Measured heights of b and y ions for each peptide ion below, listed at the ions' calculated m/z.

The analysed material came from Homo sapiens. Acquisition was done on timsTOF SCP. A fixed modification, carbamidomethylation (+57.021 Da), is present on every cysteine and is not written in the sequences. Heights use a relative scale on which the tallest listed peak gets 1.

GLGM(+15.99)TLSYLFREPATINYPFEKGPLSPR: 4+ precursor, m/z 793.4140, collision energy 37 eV
picco 228.134 int. 0.45 <b3>
picco 272.172 int. 0.67 <y2>
picco 359.204 int. 0.43 <y3>
picco 375.170 int. 0.60 <b4>
picco 442.253 int. 0.56 <y8^2>
picco 476.217 int. 0.58 <b5>
picco 515.788 int. 1.00 <y9^2>
picco 564.314 int. 0.65 <y10^2>
picco 569.341 int. 0.52 <y5>
picco 589.301 int. 0.22 <b6>
picco 626.362 int. 0.98 <y6>
picco 628.329 int. 0.45 <b11^2>
picco 645.846 int. 0.63 <y11^2>
picco 676.333 int. 0.22 <b7>
picco 754.457 int. 0.49 <y7>
picco 759.409 int. 0.73 <y13^2>
picco 809.933 int. 0.73 <y14^2>
picco 883.500 int. 0.33 <y8>
picco 893.978 int. 0.12 <y16^2>
picco 940.982 int. 0.57 <b17^2>
picco 952.481 int. 0.49 <b9>
picco 1022.514 int. 0.50 <b18^2>
picco 1030.568 int. 0.79 <y9>
picco 1110.084 int. 0.51 <y19^2>
picco 1127.621 int. 0.41 <y10>
picco 1384.693 int. 0.44 <b12>

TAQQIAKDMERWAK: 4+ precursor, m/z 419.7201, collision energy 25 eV
picco 468.224 int. 0.88 <y7^2>
picco 532.271 int. 1.00 <y8^2>
picco 560.330 int. 0.28 <y4>
picco 567.790 int. 0.60 <y9^2>
picco 624.332 int. 0.77 <y10^2>
picco 688.361 int. 0.68 <y11^2>
picco 820.413 int. 0.56 <y6>
picco 935.440 int. 0.23 <y7>

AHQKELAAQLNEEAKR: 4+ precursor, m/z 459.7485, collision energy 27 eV
picco 209.103 int. 0.49 <b2>
picco 297.653 int. 0.71 <b5^2>
picco 303.214 int. 0.51 <y2>
picco 337.162 int. 0.50 <b3>
picco 354.195 int. 1.00 <b6^2>
picco 373.693 int. 0.97 <y6^2>
picco 374.251 int. 0.71 <y3>
picco 389.714 int. 0.69 <b7^2>
picco 425.233 int. 0.96 <b8^2>
picco 430.235 int. 0.25 <y7^2>
picco 465.257 int. 0.71 <b4>
picco 489.262 int. 0.54 <b9^2>
picco 503.294 int. 0.44 <y4>
picco 529.783 int. 0.81 <y9^2>
picco 594.299 int. 0.69 <b5>
picco 602.825 int. 0.38 <b11^2>
picco 632.336 int. 0.75 <y5>
picco 686.365 int. 0.38 <y12^2>
picco 707.383 int. 0.46 <b6>
picco 746.379 int. 0.96 <y6>
picco 778.421 int. 0.22 <b7>
picco 814.442 int. 0.21 <y14^2>
picco 849.458 int. 0.56 <b8>
picco 859.463 int. 0.66 <y7>
picco 977.516 int. 0.31 <b9>

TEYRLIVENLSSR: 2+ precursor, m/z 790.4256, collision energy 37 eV
picco 231.098 int. 0.93 <b2>
picco 262.151 int. 0.99 <y2>
picco 349.183 int. 0.38 <y3>
picco 394.161 int. 0.12 <b3>
picco 462.267 int. 0.58 <y4>
picco 550.262 int. 0.63 <b4>
picco 576.310 int. 0.30 <y5>
picco 663.346 int. 0.12 <b5>
picco 705.353 int. 1.00 <y6>
picco 776.430 int. 0.55 <b6>
picco 804.421 int. 0.69 <y7>
picco 875.499 int. 0.12 <b7>
picco 917.505 int. 0.71 <y8>
picco 1004.541 int. 0.12 <b8>
picco 1030.589 int. 0.37 <y9>
picco 1118.584 int. 0.14 <b9>
picco 1318.700 int. 0.12 <b11>

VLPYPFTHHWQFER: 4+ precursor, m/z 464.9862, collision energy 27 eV
picco 304.162 int. 0.36 <y2>
picco 451.230 int. 0.39 <y3>
picco 520.246 int. 0.09 <y7^2>
picco 570.770 int. 0.81 <y8^2>
picco 579.289 int. 0.31 <y4>
picco 692.831 int. 1.00 <y10^2>
picco 765.368 int. 0.41 <y5>
picco 1039.486 int. 0.39 <y7>
picco 1140.533 int. 0.19 <y8>

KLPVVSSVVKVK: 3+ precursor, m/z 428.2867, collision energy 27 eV
picco 242.186 int. 0.39 <b2>
picco 246.181 int. 0.18 <y2>
picco 330.226 int. 0.43 <y6^2>
picco 339.239 int. 0.55 <b3>
picco 374.276 int. 1.00 <y3>
picco 438.307 int. 0.45 <b4>
picco 473.345 int. 0.50 <y4>
picco 521.337 int. 0.43 <y10^2>
picco 537.376 int. 0.41 <b5>
picco 572.413 int. 0.40 <y5>
picco 624.408 int. 0.44 <b6>
picco 659.445 int. 0.60 <y6>
picco 711.440 int. 0.16 <b7>
picco 746.477 int. 0.38 <y7>
picco 845.545 int. 0.31 <y8>
picco 944.614 int. 0.14 <y9>

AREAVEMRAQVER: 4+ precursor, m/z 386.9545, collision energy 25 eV
picco 304.162 int. 0.43 <y2>
picco 357.188 int. 1.00 <b3>
picco 379.717 int. 0.57 <y6^2>
picco 403.230 int. 0.78 <y3>
picco 428.225 int. 0.80 <b4>
picco 445.237 int. 0.55 <y7^2>
picco 472.243 int. 0.41 <b8^2>
picco 509.759 int. 0.60 <y8^2>
picco 527.294 int. 0.51 <b5>
picco 531.289 int. 0.48 <y4>
picco 602.326 int. 0.35 <y5>